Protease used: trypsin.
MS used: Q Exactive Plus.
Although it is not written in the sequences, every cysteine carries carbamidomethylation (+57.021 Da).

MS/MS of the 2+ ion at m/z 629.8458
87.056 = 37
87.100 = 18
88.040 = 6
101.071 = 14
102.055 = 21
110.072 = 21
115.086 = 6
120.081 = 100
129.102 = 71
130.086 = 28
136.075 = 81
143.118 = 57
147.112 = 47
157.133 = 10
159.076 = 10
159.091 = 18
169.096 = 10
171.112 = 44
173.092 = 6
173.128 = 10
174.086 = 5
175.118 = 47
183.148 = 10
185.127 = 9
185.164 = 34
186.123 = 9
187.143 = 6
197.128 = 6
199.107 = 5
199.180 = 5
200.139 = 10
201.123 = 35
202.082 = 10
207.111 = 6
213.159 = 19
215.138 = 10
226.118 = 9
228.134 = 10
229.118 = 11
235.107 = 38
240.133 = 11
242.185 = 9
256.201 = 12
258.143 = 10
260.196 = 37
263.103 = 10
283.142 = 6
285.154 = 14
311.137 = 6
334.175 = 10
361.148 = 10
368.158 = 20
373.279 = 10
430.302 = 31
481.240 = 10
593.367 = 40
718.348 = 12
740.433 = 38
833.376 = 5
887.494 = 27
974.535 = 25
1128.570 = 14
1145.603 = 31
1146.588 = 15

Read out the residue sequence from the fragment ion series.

From precursor m/z 629.8458 and charge 2+, the neutral mass comes to 1257.677 Da.

y series, read from the C-terminus, beginning at water plus a proton (19.018):
y1 147.112: +128.094 = K
y2 260.196: +113.084 = L/I
y3 373.279: +113.083 = L/I
y4 430.302: +57.023 = G
y5 593.367: +163.065 = Y
y6 740.433: +147.066 = F
y7 887.494: +147.061 = F
y8 974.535: +87.041 = S
y10 1145.603: +171.068 = tentatively G + N, order unknown
Between the last y ion and the whole peptide (MH+): 113.08 = L/I

b series, reading in from the N-terminus, initial value a proton (1.007):
b2 171.112: +170.105 = tentatively A + V, or G + L/I, order unknown
b3 285.154: +114.042 = N

b 171.112 plus y 1145.603 differs from the neutral mass plus two protons by 57.02 = G

IGNSFFYGILK is the matched peptide, and its calculated mass is 1257.676 Da. Note that the steps do not separate L from I.

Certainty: confident, 99%
Peaks accounted for:
ion	m/z
imm(N)	87.056
imm(F)	120.081
y1-H2O+	129.102
y1-NH3+	130.086
imm(Y)	136.075
a2+	143.118
y1+	147.112
b2+	171.112
int NS-CO	174.086
int NS	202.082
int SF-CO	207.111
int SF	235.107
y2-H2O+	242.185
y2+	260.196
int FY-CO	283.142
b3+	285.154
int FY	311.137
int YGI	334.175
int FYG	368.158
y3+	373.279
y4+	430.302
int FYGI	481.240
y5+	593.367
y6+	740.433
y7+	887.494
y8+	974.535
y10-NH3+	1128.570
y10+	1145.603